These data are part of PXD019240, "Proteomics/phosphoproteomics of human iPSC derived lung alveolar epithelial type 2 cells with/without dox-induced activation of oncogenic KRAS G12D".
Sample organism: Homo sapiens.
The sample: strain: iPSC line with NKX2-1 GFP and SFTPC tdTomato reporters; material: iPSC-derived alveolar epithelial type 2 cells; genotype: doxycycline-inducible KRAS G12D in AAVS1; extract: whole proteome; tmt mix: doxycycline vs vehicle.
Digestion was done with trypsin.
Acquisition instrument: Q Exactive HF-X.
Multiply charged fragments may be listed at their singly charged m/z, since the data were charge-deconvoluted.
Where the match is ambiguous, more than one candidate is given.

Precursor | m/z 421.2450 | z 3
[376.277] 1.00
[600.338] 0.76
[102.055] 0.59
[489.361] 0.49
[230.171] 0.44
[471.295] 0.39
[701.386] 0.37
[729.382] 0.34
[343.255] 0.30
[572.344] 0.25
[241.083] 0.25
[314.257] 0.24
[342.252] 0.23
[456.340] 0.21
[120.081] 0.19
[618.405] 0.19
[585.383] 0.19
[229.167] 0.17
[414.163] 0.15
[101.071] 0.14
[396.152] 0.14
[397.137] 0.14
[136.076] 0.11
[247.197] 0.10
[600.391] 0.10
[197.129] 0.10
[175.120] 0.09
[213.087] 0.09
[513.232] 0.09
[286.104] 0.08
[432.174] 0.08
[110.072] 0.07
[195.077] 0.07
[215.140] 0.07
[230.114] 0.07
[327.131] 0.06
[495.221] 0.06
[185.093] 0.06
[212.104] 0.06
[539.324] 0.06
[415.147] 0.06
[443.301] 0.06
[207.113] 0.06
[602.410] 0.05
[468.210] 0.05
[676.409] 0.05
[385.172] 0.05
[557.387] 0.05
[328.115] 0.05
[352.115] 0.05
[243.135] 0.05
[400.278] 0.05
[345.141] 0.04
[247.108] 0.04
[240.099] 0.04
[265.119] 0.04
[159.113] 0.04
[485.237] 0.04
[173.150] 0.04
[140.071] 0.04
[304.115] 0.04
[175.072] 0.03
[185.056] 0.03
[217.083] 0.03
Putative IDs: {"QTDSVLELK[+229.1629]": "99%"}
PTMs: a TMT 6/10/11-plex tag on K9
Calculated monoisotopic mass: 1260.7128 Da
Error: +0.3 ppm
Matched intensity: 40%
Measured neutral mass: 1260.713 Da
Order taken from the database: Q1-T2, V5-L6
Assignments:
[376.277] 1.00 y1
[600.338] 0.76 ?
[102.055] 0.59 imm E
[489.361] 0.49 y2
[230.171] 0.44 intact tag
[471.295] 0.39 ?
[701.386] 0.37 ?
[729.382] 0.34 ?
[343.255] 0.30 ?
[572.344] 0.25 ?
[241.083] 0.25 ?
[314.257] 0.24 ?
[342.252] 0.23 ?
[456.340] 0.21 ?
[120.081] 0.19 ?
[618.405] 0.19 y3
[585.383] 0.19 ?
[229.167] 0.17 ?
[414.163] 0.15 b4-H2O
[101.071] 0.14 a1
[396.152] 0.14 ?
[397.137] 0.14 ?
[136.076] 0.11 ?
[247.197] 0.10 ?
[600.391] 0.10 y3-H2O
[197.129] 0.10 ?
[175.120] 0.09 ?
[213.087] 0.09 b2-NH3
[513.232] 0.09 b5-H2O
[286.104] 0.08 int. TDS-H2O
[432.174] 0.08 b4
[110.072] 0.07 ?
[195.077] 0.07 ?
[215.140] 0.07 ?
[230.114] 0.07 b2
[327.131] 0.06 b3-H2O
[495.221] 0.06 ?
[185.093] 0.06 ?
[212.104] 0.06 b2-H2O
[539.324] 0.06 ?
[415.147] 0.06 b4-NH3
[443.301] 0.06 ?
[207.113] 0.06 ?
[602.410] 0.05 ?
[468.210] 0.05 ?
[676.409] 0.05 ?
[385.172] 0.05 ?
[557.387] 0.05 ?
[328.115] 0.05 b3-NH3
[352.115] 0.05 ?
[243.135] 0.05 ?
[400.278] 0.05 ?
[345.141] 0.04 b3
[247.108] 0.04 ?
[240.099] 0.04 ?
[265.119] 0.04 ?
[159.113] 0.04 ?
[485.237] 0.04 ?
[173.150] 0.04 ?
[140.071] 0.04 ?
[304.115] 0.04 int. TDS
[175.072] 0.03 ?
[185.056] 0.03 ?
[217.083] 0.03 ?